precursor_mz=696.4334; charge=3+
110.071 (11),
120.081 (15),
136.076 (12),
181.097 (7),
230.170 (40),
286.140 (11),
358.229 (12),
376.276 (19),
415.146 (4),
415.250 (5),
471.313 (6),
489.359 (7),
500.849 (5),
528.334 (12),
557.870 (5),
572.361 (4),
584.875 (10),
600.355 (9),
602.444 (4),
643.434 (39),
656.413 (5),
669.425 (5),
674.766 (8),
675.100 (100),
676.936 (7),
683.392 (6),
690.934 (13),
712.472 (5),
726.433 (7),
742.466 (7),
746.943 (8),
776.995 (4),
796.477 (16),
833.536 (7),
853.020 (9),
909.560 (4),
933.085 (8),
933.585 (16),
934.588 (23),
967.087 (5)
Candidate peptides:
1. (+229.16)-QLEM(+15.99)ILNK(+229.16)PGLK(+229.16) 99%
Mods: a TMT 6/10/11-plex tag on the N-terminus, oxidation on M4, a TMT 6/10/11-plex tag on K8 and a TMT 6/10/11-plex tag on K12
Theoretical neutral mass: 2086.2793 Da
Intensity explained: 55%
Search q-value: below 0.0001
Identified fragments: {"230.170": "whole tag", "358.229": "b1+", "376.276": "y1+", "471.313": "b2+", "489.359": "y2+", "500.849": "y5++", "557.870": "y6++", "572.361": "a3+", "600.355": "b3+", "643.434": "y4+", "675.100": "prec-CH4SO+++", "683.392": "b4-CH4SO+", "796.477": "b5-CH4SO+", "909.560": "b6-CH4SO+"}

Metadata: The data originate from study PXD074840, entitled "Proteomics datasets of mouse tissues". The sample under study is from Mus musculus. Recorded for this sample: strain: C57BL/6N; sex: male and female mixed in TMT set. The peptides come from proteins digested with trypsin. The instrument was Orbitrap Exploris 240, and the fragmentation method was HCD.